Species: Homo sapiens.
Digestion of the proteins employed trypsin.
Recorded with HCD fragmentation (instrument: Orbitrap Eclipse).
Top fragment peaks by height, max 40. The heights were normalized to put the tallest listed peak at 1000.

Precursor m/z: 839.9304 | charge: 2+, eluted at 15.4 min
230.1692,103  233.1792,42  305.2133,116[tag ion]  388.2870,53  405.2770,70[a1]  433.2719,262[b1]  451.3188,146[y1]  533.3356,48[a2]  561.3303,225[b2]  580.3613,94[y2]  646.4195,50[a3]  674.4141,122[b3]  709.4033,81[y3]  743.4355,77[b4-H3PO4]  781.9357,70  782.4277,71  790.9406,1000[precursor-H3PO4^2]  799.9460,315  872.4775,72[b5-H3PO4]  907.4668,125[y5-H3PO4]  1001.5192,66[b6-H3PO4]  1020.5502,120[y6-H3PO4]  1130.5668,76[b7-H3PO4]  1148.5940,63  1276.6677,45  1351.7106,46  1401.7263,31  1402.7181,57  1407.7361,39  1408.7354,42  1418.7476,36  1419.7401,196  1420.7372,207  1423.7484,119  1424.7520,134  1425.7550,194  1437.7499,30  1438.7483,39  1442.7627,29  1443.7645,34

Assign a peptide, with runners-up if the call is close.
[TMTpro]-QQLS[Phospho]EEEK[TMTpro]
Certainty: very strong

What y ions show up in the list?
y1, y2 and y3.